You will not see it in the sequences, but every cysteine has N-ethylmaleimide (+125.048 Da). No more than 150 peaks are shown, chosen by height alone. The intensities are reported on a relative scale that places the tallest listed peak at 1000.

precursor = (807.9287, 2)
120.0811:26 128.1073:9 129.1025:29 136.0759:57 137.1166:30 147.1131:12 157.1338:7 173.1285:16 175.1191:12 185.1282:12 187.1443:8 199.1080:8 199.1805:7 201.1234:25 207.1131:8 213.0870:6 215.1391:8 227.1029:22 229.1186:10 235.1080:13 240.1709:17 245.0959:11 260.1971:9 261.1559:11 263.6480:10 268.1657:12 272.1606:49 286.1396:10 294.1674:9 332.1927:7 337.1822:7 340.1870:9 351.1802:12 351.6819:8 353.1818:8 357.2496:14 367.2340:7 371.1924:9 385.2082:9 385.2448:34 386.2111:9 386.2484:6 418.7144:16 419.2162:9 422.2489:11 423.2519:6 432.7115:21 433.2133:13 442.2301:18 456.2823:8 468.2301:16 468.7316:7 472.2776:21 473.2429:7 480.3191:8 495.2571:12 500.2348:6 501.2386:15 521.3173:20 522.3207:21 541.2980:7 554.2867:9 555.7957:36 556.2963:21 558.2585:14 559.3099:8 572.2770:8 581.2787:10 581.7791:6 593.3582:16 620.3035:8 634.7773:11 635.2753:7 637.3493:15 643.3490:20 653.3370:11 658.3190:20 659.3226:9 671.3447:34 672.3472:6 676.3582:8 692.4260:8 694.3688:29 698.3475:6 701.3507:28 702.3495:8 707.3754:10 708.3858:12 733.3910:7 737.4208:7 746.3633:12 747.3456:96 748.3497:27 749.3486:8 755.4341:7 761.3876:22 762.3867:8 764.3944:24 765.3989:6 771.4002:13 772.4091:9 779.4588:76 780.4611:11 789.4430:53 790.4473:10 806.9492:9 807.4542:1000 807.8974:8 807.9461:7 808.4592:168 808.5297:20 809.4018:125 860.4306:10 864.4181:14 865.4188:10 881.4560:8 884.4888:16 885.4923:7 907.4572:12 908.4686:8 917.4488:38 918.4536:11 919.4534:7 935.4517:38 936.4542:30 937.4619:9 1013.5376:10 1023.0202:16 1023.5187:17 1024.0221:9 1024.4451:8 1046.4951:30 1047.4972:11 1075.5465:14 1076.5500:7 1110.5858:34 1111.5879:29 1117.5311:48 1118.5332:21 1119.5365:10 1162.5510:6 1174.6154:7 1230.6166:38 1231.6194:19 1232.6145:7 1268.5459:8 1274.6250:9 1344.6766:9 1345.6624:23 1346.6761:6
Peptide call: TVAIIAEGIPENMTR
Est. probability: 99%
PTMs: none
Calculated mass: 1613.8447 Da
Mass error: -1.1 ppm
Explained intensity: 17%
Cleavages seen: 9 of 14
Annotated peaks:
mz,ion
747.3456,y6
272.1606,b3
1117.5311,y10
1230.6166,y11
917.4488,y8
385.2448,b4
1046.4951,y9
748.3497,y6+i
201.1234,b2
1118.5332,y10+i
1231.6194,y11+i
173.1285,a2
357.2496,a4
175.1191,y1
268.1657,internal GIP
918.4536,y8+i
1047.4972,y9+i
1119.5365,y10+2i
860.4306,y7
340.1870,internal IPE
371.1924,internal IAEG
749.3486,y6+2i
480.3191,b5-18
737.4208,b8-18
367.2340,b4-18
919.4534,y8+2i
755.4341,b8
1232.6145,y11+2i
386.2484,b4+i

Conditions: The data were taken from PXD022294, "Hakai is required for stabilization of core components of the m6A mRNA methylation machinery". The sample analysed here came from Drosophila melanogaster. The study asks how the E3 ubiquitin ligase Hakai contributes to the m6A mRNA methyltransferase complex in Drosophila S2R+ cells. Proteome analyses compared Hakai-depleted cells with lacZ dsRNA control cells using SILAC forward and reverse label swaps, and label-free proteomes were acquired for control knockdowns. Sample details: strain: S2R+; material: cells; silac mix: Hakai knockdown (heavy) vs lacZ control knockdown (light), forward. Enzymatic digestion was performed using trypsin. Peptides were fragmented with HCD and the spectra were recorded on Q Exactive Plus.